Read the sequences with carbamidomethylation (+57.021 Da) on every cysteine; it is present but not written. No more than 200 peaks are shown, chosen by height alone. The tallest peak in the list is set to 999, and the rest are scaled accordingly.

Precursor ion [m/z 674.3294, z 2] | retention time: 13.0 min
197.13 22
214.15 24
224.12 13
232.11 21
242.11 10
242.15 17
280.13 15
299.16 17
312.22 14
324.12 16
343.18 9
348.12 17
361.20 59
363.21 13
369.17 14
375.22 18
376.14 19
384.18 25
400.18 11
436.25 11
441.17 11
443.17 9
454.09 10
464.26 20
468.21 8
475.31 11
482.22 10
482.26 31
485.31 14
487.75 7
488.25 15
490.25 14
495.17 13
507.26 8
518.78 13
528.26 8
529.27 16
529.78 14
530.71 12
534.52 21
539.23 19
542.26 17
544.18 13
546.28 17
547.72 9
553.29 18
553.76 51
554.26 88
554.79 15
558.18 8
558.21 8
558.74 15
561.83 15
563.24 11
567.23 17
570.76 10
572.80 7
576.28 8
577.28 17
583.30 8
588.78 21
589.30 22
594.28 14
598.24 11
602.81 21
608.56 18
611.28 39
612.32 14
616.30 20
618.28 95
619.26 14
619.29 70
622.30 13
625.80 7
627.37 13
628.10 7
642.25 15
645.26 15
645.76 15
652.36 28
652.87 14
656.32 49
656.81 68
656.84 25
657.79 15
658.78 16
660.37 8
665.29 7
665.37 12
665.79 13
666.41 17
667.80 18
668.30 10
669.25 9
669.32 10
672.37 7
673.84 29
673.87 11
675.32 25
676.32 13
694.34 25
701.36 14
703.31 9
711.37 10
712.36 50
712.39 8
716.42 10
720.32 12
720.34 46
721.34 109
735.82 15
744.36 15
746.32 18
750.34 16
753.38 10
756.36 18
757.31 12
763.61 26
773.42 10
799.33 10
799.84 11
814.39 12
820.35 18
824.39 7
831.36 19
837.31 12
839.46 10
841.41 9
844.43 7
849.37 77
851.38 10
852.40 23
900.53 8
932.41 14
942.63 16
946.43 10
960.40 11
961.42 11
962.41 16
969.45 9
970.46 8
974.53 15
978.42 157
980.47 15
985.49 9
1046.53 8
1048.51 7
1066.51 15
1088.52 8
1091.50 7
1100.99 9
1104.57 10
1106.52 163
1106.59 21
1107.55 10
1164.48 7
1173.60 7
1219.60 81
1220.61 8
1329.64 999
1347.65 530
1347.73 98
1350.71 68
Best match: QIKEETEEWR, 0.99
Mods: none
Molecular formula: C58H90N16O21
Bond coverage: 6 of 9
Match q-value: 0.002
Protein match: Cytospin-B (Specc1, Q5SXY1)
Neutral mass: 1346.644 Da
Annotated peaks: a2+ 214.15 | b2+ 242.15 | y2+ 361.20 | b4-NH3+ 482.26 | y8++ 553.76 | y5-NH3+ 703.31 | b6-H2O+ 711.37 | b6-NH3+ 712.36 | y5+ 720.34 | y6-H2O+ 831.36 | y6+ 849.37 | y7-H2O+ 960.40 | b8-H2O+ 969.45 | b8-H2O+ isotope 970.46 | y7+ 978.42 | y8-H2O+ 1088.52 | y8+ 1106.52 | y9+ 1219.60 | prec+ 1347.65

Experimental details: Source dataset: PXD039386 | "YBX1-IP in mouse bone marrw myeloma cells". Origin (species): Mus musculus. Conditions of this sample: material: bone marrow myeloma cells; treatment: immunoprecipitation with anti-YBX1 antibody; extract: YBX1 immunoprecipitate, in-gel trypsin digest. Digestion: trypsin. The instrument in this experiment was Q Exactive HF; ions were fragmented by CID.